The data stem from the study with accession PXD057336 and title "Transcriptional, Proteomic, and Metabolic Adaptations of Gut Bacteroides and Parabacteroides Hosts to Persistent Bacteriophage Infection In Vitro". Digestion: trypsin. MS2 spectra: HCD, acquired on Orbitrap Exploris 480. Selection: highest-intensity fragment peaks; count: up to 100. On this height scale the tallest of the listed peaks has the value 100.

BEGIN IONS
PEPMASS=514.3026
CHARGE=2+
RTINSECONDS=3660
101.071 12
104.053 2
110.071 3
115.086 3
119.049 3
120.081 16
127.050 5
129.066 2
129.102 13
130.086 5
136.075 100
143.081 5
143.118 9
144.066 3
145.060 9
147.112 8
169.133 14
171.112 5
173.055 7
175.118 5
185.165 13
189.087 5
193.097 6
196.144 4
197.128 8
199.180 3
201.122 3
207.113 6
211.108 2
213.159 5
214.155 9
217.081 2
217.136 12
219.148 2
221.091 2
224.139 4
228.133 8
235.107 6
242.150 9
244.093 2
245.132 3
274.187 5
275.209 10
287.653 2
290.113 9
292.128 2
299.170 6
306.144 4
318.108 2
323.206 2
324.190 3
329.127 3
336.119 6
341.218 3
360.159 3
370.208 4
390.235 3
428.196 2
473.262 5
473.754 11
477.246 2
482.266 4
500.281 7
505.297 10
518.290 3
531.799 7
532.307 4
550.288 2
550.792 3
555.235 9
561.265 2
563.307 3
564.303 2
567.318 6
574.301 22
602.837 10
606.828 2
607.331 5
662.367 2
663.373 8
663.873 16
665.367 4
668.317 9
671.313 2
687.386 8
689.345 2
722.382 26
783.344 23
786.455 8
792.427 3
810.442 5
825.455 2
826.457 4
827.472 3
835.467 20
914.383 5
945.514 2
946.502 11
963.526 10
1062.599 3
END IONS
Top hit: QLVLPAC[+57.0215]VK
Assignment confidence: high
Other candidates: none
Modifications: carbamidomethylation on C7 | Formula: C46H82N12O12S | Precursor mass error: +1.0 ppm | Intensity explained: 17% | Bond coverage: 5 of 8 | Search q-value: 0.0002 | Precursor neutral mass: 1026.591 Da | Stretches of unproven order: Q1-L2, A6-V8
Assigned peaks: 574.301 = y5 | 129.102 = y1-H2O | 101.071 = a1 | 505.297 = prec-H2O²⁺ | 214.155 = a2 | 242.150 = b2 | 147.112 = y1 | 687.386 = y6 | 786.455 = y7 | 130.086 = y1-NH3 | 224.139 = b2-H2O | 324.190 = b3-NH3 | 341.218 = b3 | 287.653 = y5²⁺ | 323.206 = b3-H2O | 477.246 = y4
Probably mixed in: DGYAAVQLGFQDKK, 3+, precursor 513.93. Ions: 173.055 = b2 | 275.209 = y2 | 336.119 = b3 | 390.235 = y3 | 518.290 = y4 | 722.382 = y6 | 835.467 = y7 | 963.526 = y8 | 1062.599 = y9